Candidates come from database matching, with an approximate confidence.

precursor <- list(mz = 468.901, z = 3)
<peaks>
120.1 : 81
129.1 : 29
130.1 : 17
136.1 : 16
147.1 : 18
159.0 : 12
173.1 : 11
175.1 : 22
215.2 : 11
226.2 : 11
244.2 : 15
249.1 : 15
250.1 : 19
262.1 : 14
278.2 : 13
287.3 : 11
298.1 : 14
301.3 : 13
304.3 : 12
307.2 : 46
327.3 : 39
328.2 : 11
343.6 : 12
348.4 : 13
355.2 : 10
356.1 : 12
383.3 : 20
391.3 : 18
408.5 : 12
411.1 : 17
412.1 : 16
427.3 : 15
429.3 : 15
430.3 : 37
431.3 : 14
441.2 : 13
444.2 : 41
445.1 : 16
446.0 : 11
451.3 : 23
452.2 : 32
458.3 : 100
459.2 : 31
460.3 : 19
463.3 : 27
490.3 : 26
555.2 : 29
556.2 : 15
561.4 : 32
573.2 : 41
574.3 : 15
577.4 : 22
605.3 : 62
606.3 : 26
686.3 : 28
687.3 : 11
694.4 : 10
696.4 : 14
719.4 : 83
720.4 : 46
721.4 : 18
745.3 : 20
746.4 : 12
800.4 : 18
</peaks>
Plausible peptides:
- VDRSDDGVAVICR [confident]
PTMs: none
Elemental formula: C56H97N19O21S
Calculated mass: 1403.6827 Da
Intensity explained: 23%
Bond coverage: 7 of 12
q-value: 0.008
Protein's organism: Homo sapiens
Measured neutral mass: 1403.681 Da
Order not fixed by the main ion series: V1-D5, D6-G7
Peak annotations:
<peaks>
120.1 : 81 (?)
129.1 : 29 (?)
130.1 : 17 (?)
136.1 : 16 (?)
147.1 : 18 (?)
159.0 : 12 (?)
173.1 : 11 (?)
175.1 : 22 (y(1))
215.2 : 11 (?)
226.2 : 11 (?)
244.2 : 15 (?)
249.1 : 15 (?)
250.1 : 19 (?)
262.1 : 14 (?)
278.2 : 13 (y(2))
287.3 : 11 (b(5)++)
298.1 : 14 (?)
301.3 : 13 (?)
304.3 : 12 (?)
307.2 : 46 (?)
327.3 : 39 (?)
328.2 : 11 (?)
343.6 : 12 (?)
348.4 : 13 (?)
355.2 : 10 (?)
356.1 : 12 (?)
383.3 : 20 (?)
391.3 : 18 (y(3))
408.5 : 12 (?)
411.1 : 17 (?)
412.1 : 16 (?)
427.3 : 15 (?)
429.3 : 15 (?)
430.3 : 37 (?)
431.3 : 14 (?)
441.2 : 13 (b(4)-NH3)
444.2 : 41 (?)
445.1 : 16 (?)
446.0 : 11 (?)
451.3 : 23 (?)
452.2 : 32 (?)
458.3 : 100 (b(4) or b(9)++)
459.2 : 31 (?)
460.3 : 19 (?)
463.3 : 27 (?)
490.3 : 26 (y(4))
555.2 : 29 (b(5)-H2O or b(11)-H2O++)
556.2 : 15 (?)
561.4 : 32 (y(5))
573.2 : 41 (b(5))
574.3 : 15 (b(5) isotope)
577.4 : 22 (?)
605.3 : 62 (?)
606.3 : 26 (?)
686.3 : 28 (?)
687.3 : 11 (?)
694.4 : 10 (?)
696.4 : 14 (?)
719.4 : 83 (?)
720.4 : 46 (?)
721.4 : 18 (?)
745.3 : 20 (b(7))
746.4 : 12 (b(7) isotope)
800.4 : 18 (?)
</peaks>

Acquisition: Biological source: Homo sapiens. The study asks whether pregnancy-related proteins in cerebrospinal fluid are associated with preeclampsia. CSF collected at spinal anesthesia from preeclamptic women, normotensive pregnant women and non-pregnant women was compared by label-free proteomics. Cleaved with trypsin. The instrument in this experiment was Orbitrap Fusion Lumos; ions were fragmented by HCD. Fragment m/z values are accurate only to about 0.5.